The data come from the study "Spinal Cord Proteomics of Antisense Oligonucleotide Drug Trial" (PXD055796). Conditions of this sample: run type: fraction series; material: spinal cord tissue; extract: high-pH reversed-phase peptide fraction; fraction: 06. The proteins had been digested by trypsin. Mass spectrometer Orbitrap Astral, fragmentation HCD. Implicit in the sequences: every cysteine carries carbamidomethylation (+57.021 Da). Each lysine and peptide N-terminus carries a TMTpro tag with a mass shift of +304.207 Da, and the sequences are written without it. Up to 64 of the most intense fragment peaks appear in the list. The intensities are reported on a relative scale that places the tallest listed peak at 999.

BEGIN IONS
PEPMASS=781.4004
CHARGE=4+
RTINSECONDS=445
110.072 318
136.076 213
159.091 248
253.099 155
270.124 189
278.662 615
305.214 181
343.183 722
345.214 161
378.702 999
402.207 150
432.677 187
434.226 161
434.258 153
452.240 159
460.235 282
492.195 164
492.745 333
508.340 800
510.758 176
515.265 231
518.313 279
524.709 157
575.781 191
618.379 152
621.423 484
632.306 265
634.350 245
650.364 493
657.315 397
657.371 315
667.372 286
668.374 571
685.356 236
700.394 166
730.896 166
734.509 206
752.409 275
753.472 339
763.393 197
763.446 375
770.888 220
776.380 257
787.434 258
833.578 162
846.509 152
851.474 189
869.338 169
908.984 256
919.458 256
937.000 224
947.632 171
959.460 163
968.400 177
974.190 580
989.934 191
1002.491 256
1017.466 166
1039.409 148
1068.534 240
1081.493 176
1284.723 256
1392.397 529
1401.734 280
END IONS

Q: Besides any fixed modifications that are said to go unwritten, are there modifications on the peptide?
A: No, there is none to report.

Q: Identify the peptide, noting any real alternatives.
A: HNEAYTWTNPTCCVHNVIIGK
ID confidence: 0.99
Also possible: none close

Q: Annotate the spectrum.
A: 508.340 [y(2)] | 621.423 [y(3)] | 734.509 [y(4)] | 833.578 [y(5)] | 947.632 [y(6)] | 752.409 [y(10)++] | 278.662 [b(2)++] | 685.356 [b(3)] | 343.183 [b(3)++] | 378.702 [b(4)++] | 919.458 [b(5)] | 460.235 [b(5)++] | 510.758 [b(6)++] | 1002.491 [b(6)-H2O] | 657.371 [a(3)] | 110.072 [immonium H] | 136.076 [immonium Y] | 159.091 [immonium W] | 305.214 [whole tag]

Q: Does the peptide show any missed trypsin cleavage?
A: No site was missed.